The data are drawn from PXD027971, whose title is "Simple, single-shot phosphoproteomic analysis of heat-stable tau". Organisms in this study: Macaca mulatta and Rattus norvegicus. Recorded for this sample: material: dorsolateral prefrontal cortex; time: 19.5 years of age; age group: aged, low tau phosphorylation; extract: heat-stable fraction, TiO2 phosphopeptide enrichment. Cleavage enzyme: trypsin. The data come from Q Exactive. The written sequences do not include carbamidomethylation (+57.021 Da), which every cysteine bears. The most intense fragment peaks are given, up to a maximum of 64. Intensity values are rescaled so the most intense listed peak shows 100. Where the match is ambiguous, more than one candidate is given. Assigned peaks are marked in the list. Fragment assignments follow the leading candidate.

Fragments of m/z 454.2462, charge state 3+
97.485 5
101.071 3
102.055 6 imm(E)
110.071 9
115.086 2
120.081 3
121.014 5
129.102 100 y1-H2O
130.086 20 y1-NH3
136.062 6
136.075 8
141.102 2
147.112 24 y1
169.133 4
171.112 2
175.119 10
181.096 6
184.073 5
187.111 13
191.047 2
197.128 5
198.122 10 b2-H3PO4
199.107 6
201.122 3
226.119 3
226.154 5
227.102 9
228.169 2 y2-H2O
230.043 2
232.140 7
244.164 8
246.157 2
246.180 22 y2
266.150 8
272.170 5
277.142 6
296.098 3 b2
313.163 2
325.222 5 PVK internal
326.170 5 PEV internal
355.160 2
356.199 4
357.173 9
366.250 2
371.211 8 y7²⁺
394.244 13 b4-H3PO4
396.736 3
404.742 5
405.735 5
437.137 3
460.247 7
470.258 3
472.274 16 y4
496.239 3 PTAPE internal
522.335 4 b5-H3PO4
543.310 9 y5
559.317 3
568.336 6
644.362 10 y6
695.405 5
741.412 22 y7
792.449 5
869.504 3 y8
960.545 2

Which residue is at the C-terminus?
Lysine, K.

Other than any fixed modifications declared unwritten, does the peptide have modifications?
Yes, it is modified: phosphorylation on S2.

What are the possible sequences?
KS[Phospho]PVKPTAPEVK
Confidence in the match: very high, 99%

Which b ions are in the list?
b2.

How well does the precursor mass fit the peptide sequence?
Calc. m/z 454.2460, error +0.3 ppm.

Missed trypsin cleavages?
Cleavage was missed after K1, for a total of 1.